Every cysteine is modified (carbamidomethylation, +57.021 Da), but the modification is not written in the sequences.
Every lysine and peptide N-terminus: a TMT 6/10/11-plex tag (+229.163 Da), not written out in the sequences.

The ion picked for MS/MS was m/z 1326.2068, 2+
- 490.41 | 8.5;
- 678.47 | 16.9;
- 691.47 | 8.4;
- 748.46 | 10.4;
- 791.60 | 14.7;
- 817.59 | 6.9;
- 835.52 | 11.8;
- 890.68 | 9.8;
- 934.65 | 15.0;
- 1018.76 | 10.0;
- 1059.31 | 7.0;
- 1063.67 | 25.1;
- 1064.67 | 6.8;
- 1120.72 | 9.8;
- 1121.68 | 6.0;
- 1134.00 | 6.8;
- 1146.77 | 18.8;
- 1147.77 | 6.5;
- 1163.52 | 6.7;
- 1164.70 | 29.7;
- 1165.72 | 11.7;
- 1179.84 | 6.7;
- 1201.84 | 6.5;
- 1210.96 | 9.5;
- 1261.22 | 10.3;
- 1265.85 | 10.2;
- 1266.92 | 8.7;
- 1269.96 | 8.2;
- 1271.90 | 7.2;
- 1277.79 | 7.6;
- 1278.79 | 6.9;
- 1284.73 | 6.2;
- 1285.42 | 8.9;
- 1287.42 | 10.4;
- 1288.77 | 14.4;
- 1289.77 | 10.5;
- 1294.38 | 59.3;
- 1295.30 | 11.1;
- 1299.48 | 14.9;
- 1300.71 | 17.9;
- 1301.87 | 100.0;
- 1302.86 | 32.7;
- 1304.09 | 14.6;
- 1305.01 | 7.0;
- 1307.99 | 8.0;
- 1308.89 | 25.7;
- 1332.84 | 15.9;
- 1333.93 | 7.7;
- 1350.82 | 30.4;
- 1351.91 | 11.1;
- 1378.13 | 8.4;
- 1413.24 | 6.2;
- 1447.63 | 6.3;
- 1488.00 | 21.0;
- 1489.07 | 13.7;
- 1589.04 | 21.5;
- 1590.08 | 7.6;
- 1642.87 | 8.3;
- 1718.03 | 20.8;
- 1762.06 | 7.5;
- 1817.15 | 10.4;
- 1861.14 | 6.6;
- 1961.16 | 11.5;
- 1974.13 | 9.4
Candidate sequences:
1. NSLFGSVETWPWQVLSTGGK, secure
Modified residues: only the fixed ones; Monoisotopic mass: 2650.4161 Da; Cleavages seen: 12 of 19; Protein match: Heme-binding protein 1 (Hebp1, Q9R257); Protein positions: 7-26; Protein's organism: Mus musculus; Order not shown by the fragments: N1-F4, P11-W12, S16-T17, G18-K20
Peak identities:
- y3, 490.41
- y5, 678.47
- b4, 691.47
- b5, 748.46
- y6, 791.60
- b6-H2O, 817.59
- b6, 835.52
- y7, 890.68
- b7, 934.65
- y8, 1018.76
- b8, 1063.67
- b8 isotope, 1064.67
- b9-H2O, 1146.77
- b9, 1164.70
- b9 isotope, 1165.72
- y10-NH3, 1284.73
- y10, 1301.87
- y10 isotope, 1302.86
- b10-H2O, 1332.84
- b10-H2O isotope, 1333.93
- b10, 1350.82
- b10 isotope, 1351.91
- y11, 1488.00
- y11 isotope, 1489.07
- y12, 1589.04
- y12 isotope, 1590.08
- y13, 1718.03
- b13, 1762.06
- y14, 1817.15
- b14, 1861.14
- y16, 1961.16
- b15, 1974.13

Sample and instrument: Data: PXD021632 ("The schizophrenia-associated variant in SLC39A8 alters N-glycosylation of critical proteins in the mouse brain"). Sample organism: Mus musculus. Recorded for this sample: material: cerebral cortex; time: adult; extract: N-glycopeptides (HILIC and multi-lectin enrichment, PNGase F deglycosylated); fraction: 15. Protease used: trypsin. Acquisition: CID on Orbitrap Fusion Lumos. Fragment tolerance: 0.5 m/z.